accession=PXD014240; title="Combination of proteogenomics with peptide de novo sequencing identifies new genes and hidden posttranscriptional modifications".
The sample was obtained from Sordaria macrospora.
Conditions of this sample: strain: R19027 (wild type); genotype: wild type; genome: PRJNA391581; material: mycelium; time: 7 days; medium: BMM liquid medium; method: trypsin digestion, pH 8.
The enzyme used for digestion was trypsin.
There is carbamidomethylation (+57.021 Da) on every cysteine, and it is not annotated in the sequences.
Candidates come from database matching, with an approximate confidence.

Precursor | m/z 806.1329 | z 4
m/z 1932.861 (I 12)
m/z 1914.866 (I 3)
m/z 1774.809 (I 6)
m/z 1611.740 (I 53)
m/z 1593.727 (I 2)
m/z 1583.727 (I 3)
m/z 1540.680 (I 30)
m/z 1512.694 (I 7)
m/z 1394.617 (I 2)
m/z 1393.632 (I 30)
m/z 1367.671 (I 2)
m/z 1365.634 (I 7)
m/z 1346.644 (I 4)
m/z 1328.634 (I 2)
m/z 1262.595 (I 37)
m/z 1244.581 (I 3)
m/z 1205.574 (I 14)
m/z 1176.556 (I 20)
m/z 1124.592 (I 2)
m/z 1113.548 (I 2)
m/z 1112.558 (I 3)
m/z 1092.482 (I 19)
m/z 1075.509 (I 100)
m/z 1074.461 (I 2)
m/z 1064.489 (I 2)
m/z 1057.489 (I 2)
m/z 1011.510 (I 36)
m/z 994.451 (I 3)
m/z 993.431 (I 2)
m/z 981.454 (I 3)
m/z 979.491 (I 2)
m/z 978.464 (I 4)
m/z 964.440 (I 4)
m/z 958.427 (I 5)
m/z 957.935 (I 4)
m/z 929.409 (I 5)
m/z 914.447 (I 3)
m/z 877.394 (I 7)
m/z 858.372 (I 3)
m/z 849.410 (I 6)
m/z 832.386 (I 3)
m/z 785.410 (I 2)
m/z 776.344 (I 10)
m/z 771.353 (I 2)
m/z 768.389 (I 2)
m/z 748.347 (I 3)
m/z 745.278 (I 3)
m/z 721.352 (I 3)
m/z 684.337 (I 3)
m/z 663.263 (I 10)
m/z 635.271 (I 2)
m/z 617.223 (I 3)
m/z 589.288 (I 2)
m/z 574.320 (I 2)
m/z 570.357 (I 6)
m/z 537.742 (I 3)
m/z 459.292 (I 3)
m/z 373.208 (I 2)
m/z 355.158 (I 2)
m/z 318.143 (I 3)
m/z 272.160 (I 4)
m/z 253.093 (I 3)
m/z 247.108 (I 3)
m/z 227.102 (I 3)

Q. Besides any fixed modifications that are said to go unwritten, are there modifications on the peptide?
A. Yes, as follows: oxidation on M23.

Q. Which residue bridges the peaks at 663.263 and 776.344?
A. The gap amounts to 113.081; the matching residue is leucine or isoleucine (L/I) at residue mass 113.084.

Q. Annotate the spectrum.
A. y4 = 459.292; y5 = 574.320; y6 = 721.352; y7 = 849.410; y8 = 978.464; y9 = 1075.509; y10 = 1176.556; y12 = 1346.644; b2 = 253.093; b5 = 663.263; b6 = 776.344; b7 = 877.394; b8 = 964.440; b9 = 1092.482; b10 = 1205.574; b11 = 1262.595; b12 = 1393.632; b13 = 1540.680; b14 = 1611.740; b15 = 1774.809; b17 = 1932.861; y7-CH4SO = 785.410; y7-NH3 = 832.386; y9-CH4SO = 1011.510; y9-H2O = 1057.489; y10-CH4SO = 1112.558; y12-H2O = 1328.634; b9-H2O = 1074.461; b9-H2O 2+ = 537.742; b11-H2O = 1244.581; b14-H2O = 1593.727; b16-H2O 2+ = 929.409; b17-H2O = 1914.866; b17-H2O 2+ = 957.935; b17-NH3 2+ = 958.427; a5 = 635.271; a6 = 748.347; a9 = 1064.489; a12 = 1365.634; internal-PE = 227.102; internal-TGL = 272.160; internal-PEQ = 355.158; internal-TGLT = 373.208; internal-PEQM[Oxidation]D = 617.223; internal-PEQM[Oxidation]DQ = 745.278

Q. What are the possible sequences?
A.
#1 HDWSHITSQIGMFAYTGLTPEQM[Oxidation]DQLAK | secure